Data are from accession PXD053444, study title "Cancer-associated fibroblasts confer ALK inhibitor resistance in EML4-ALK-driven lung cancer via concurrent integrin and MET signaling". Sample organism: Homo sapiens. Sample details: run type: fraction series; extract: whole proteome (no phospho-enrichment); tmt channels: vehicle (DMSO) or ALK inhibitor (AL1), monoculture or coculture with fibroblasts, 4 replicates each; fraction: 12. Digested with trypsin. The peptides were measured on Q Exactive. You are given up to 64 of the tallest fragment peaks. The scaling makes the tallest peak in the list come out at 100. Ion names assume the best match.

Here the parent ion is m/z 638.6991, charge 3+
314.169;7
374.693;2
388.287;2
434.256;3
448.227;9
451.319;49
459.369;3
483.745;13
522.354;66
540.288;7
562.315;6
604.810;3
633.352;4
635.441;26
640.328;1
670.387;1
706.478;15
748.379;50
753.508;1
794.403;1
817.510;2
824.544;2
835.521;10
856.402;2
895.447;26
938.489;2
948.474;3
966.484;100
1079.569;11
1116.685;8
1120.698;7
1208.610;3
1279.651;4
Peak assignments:
* 451.319 = y1+
* 522.354 = y2+
* 635.441 = y3+
* 706.478 = y4+
* 835.521 = y5+
* 434.256 = b1+
* 562.315 = b2+
* 633.352 = b3+
* 748.379 = b4+
* 895.447 = b5+
* 966.484 = b6+
* 1079.569 = b7+
* 1208.610 = b8+
* 1279.651 = b9+
* 817.510 = y5-H2O+
* 948.474 = b6-H2O+
* 938.489 = a6+
* 314.169 = int. AIE
Best match: (tmtpro)-EQADFAIEALAK(tmtpro)
Probability: 0.95
Next best: none found
Chemical formula: C74[13C]14H142N16[15N]4O26 | Theoretical neutral mass: 1913.0755 Da | Mass error: -0.0 ppm | Cleavages seen: 11 of 11 | Neutral mass: 1913.075 Da